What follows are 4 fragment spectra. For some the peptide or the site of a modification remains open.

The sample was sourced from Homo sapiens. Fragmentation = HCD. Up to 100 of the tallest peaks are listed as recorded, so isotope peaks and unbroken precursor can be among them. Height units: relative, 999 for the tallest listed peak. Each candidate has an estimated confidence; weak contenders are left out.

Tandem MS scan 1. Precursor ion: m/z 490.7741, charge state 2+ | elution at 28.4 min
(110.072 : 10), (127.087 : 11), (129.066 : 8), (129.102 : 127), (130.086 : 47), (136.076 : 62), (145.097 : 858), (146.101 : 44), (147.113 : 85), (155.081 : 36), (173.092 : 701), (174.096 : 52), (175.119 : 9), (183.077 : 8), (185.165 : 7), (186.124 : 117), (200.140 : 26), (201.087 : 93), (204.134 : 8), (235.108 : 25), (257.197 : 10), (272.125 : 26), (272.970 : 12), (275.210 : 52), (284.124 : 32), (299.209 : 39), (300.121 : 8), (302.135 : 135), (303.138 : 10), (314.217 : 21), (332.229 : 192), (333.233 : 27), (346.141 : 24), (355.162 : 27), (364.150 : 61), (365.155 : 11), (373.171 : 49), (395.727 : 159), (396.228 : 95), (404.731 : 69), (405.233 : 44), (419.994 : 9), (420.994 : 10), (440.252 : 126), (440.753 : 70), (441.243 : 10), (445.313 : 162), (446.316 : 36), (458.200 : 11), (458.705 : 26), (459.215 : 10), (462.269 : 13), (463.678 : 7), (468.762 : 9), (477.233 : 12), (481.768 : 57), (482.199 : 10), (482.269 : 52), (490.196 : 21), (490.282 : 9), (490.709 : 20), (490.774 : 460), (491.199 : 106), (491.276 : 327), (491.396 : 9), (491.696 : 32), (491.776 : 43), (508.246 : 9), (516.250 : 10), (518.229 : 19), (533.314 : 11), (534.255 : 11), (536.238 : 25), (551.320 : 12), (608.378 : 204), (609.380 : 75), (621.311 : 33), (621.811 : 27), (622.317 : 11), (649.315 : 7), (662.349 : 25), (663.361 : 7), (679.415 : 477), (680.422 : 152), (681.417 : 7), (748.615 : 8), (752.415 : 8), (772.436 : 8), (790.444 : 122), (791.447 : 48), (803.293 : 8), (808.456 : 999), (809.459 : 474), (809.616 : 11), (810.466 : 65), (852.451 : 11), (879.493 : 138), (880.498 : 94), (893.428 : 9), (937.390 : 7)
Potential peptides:
1. TAEAYLGKK (0.99)
Assigned peaks: [(129.102, "y1-H2O+"), (130.086, "y1-NH3+"), (136.076, "imm. Y"), (145.097, "a2+"), (146.101, "a2+ iso1"), (147.113, "y1+"), (155.081, "b2-H2O+"), (173.092, "b2+"), (174.096, "b2+ iso1"), (183.077, "int AE-H2O"), (186.124, "int GK"), (201.087, "int AE"), (235.108, "int AY"), (257.197, "y2-H2O+"), (272.125, "int AEA"), (275.210, "y2+"), (284.124, "b3-H2O+"), (299.209, "int LGK"), (302.135, "b3+"), (303.138, "b3+ iso1"), (314.217, "y3-H2O+"), (332.229, "y3+"), (333.233, "y3+ iso1"), (346.141, "int EAY-H2O"), (355.162, "b4-H2O+"), (364.150, "int EAY"), (365.155, "int EAY iso1"), (373.171, "b4+"), (395.727, "y7-H2O++"), (396.228, "y7-H2O++ iso1"), (404.731, "y7++"), (405.233, "y7++ iso1"), (440.252, "y8++"), (440.753, "y8++ iso1"), (445.313, "y4+"), (446.316, "y4+ iso1"), (462.269, "int YLGK"), (477.233, "int EAYL"), (481.768, "precursor-H2O++"), (482.269, "precursor-H2O++ iso1"), (490.774, "precursor++"), (491.276, "precursor++ iso1"), (491.776, "precursor++ iso2"), (518.229, "b5-H2O+"), (536.238, "b5+"), (608.378, "y5+"), (609.380, "y5+ iso1"), (649.315, "b6+"), (679.415, "y6+"), (680.422, "y6+ iso1"), (790.444, "y7-H2O+"), (791.447, "y7-H2O+ iso1"), (808.456, "y7+"), (809.459, "y7+ iso1"), (810.466, "y7+ iso2"), (879.493, "y8+"), (880.498, "y8+ iso1")]

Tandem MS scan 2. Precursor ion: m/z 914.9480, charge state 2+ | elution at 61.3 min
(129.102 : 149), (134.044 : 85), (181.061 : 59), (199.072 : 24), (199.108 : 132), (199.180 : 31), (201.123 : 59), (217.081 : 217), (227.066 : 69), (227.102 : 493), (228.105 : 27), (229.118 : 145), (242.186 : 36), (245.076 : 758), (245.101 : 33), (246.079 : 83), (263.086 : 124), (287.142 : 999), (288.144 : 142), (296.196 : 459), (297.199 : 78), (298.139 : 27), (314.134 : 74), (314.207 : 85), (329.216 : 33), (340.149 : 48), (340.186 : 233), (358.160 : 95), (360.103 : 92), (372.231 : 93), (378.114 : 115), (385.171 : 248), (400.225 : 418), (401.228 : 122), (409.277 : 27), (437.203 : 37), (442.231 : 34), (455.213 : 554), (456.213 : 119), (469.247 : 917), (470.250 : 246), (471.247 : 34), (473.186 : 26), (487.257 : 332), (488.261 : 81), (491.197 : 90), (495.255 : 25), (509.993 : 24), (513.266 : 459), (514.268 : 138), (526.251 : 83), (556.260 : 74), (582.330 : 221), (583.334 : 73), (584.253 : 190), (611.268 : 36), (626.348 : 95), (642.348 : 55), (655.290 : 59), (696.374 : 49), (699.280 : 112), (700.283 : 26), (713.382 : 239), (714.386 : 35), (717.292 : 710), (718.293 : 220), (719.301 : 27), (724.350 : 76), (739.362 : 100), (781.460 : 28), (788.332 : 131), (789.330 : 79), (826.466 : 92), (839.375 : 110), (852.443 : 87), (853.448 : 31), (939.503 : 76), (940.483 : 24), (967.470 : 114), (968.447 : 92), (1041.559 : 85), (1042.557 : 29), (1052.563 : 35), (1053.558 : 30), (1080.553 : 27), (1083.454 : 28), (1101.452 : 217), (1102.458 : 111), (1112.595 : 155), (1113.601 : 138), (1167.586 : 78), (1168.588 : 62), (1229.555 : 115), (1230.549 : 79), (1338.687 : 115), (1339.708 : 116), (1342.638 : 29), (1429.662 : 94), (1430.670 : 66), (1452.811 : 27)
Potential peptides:
1. [+42.0106]-MLLSLKPSEAPELDED (0.99)
Assigned peaks: [(134.044, "y1+"), (199.072, "int SE-H2O"), (199.108, "int PE-CO"), (201.123, "int LS"), (217.081, "int SE"), (227.102, "int PE"), (228.105, "int PE iso1"), (229.118, "int LD"), (242.186, "int LK"), (245.076, "y2-H2O+"), (246.079, "y2-H2O+ iso1"), (263.086, "y2+"), (287.142, "b2+"), (288.144, "b2+ iso1"), (296.196, "int LLS-H2O"), (297.199, "int LLS-H2O iso1"), (298.139, "int EAP"), (314.134, "int PSE"), (314.207, "int LLS"), (329.216, "int SLK"), (340.149, "int ELD-H2O"), (340.186, "int PEL"), (358.160, "int ELD"), (360.103, "y3-H2O+"), (372.231, "a3+"), (378.114, "y3+"), (385.171, "int PSEA"), (400.225, "b3+"), (401.228, "b3+ iso1"), (442.231, "int KPSE"), (455.213, "int PELD"), (456.213, "int PELD iso1"), (469.247, "b4-H2O+"), (470.250, "b4-H2O+ iso1"), (473.186, "y4-H2O+"), (487.257, "b4+"), (488.261, "b4+ iso1"), (491.197, "y4+"), (582.330, "b5-H2O+"), (583.334, "b5-H2O+ iso1"), (584.253, "int PELDE"), (611.268, "int PSEAPE"), (699.280, "y6-H2O+"), (700.283, "y6-H2O+ iso1"), (717.292, "y6+"), (718.293, "y6+ iso1"), (719.301, "y6+ iso2"), (788.332, "y7+"), (789.330, "y7+ iso1"), (1041.559, "b9+"), (1042.557, "b9+ iso1"), (1083.454, "y10-H2O+"), (1101.452, "y10+"), (1102.458, "y10+ iso1"), (1112.595, "b10+"), (1113.601, "b10+ iso1"), (1229.555, "y11+"), (1230.549, "y11+ iso1"), (1338.687, "b12+"), (1342.638, "y12+"), (1429.662, "y13+"), (1430.670, "y13+ iso1")]

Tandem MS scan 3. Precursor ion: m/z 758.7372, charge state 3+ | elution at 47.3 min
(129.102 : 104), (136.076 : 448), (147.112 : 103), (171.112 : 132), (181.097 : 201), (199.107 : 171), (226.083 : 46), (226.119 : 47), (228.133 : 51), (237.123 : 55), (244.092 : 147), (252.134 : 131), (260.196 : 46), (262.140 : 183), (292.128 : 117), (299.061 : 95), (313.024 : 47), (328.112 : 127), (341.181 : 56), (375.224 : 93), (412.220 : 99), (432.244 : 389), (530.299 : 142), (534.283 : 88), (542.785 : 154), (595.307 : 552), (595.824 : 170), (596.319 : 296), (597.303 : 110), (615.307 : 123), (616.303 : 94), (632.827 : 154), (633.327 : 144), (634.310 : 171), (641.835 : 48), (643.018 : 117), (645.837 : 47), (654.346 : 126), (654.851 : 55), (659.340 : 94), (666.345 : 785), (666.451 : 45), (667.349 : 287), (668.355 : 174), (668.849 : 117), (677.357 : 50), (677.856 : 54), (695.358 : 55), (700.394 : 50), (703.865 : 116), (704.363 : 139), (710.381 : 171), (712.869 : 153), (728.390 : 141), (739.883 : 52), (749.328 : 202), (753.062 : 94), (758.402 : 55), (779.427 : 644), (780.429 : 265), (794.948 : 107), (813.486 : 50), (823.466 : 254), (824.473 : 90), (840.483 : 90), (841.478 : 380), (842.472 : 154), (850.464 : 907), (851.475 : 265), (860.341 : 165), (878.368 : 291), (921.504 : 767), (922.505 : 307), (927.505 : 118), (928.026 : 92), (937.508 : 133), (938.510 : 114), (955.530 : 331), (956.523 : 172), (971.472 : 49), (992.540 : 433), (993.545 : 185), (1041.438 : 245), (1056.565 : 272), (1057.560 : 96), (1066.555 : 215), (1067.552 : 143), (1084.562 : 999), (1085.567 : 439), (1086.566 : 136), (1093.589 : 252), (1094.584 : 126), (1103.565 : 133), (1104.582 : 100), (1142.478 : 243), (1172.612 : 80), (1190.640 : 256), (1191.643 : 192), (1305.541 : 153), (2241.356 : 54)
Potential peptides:
1. LNVMRIIN[+0.9840]EPTAAAIAYGLDK (0.75)
2. LN[+0.9840]VMRIINEPTAAAIAYGLDK (0.15)
Assigned peaks (first sequence): [(129.102, "y1-H2O+"), (136.076, "imm. Y"), (147.112, "y1+"), (171.112, "int GL"), (181.097, "int PT-H2O"), (199.107, "int PT"), (228.133, "b2+"), (262.140, "y2+"), (292.128, "int AYG"), (341.181, "int PTAA"), (375.224, "y3+"), (412.220, "int PTAAA"), (432.244, "y4+"), (534.283, "b9-NH3++"), (542.785, "b9++"), (595.307, "y5+"), (595.824, "y12++"), (632.827, "b11-H2O++"), (633.327, "b11-H2O++ iso1"), (641.835, "b11++"), (666.345, "y6+"), (667.349, "y6+ iso1"), (668.355, "y6+ iso2"), (677.357, "b12++"), (677.856, "b12++ iso1"), (703.865, "b13-H2O++"), (704.363, "b13-NH3++"), (712.869, "b13++"), (739.883, "b14-NH3++"), (753.062, "precursor-NH3+++"), (779.427, "y7+"), (780.429, "y7+ iso1"), (850.464, "y8+"), (851.475, "y8+ iso1"), (921.504, "y9+"), (922.505, "y9+ iso1"), (937.508, "b8-H2O+"), (938.510, "b8-H2O+ iso1"), (955.530, "b8+"), (992.540, "y10+"), (993.545, "y10+ iso1"), (1066.555, "b9-H2O+"), (1067.552, "b9-H2O+ iso1"), (1084.562, "b9+"), (1085.567, "b9+ iso1"), (1086.566, "b9+ iso2"), (1093.589, "y11+"), (1094.584, "y11+ iso1"), (1172.612, "y12-H2O+"), (1190.640, "y12+"), (1191.643, "y12+ iso1")]

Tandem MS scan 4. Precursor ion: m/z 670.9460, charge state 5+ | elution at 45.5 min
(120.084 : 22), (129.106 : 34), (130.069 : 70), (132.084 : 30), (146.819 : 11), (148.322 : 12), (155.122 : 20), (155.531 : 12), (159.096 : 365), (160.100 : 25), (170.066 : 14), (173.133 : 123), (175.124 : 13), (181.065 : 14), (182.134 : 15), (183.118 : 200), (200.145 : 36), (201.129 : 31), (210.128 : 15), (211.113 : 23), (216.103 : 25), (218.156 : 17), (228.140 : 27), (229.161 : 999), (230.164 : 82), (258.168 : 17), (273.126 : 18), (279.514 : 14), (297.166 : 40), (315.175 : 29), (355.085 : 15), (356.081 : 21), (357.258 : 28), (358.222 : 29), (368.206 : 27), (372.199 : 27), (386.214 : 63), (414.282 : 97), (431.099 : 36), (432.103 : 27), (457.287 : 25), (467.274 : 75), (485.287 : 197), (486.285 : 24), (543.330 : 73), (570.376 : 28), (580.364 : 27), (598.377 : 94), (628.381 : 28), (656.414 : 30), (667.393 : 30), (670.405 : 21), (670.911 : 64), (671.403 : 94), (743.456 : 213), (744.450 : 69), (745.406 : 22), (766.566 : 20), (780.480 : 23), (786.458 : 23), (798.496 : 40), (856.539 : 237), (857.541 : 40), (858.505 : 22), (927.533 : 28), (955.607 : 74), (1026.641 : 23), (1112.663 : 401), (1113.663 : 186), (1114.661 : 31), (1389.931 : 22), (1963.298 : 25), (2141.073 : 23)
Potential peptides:
1. [+43.0058]-ANC[+57.0215]YEEVKDRC[+57.0215]TLAEKLGGSAVISLEGKPL (0.50)
2. ANC[+57.0215]YEEVKDRC[+57.0215]TLAEKLGGSAVISLEGK[+43.0058]PL (0.05)
Assigned peaks (first sequence): nothing assigned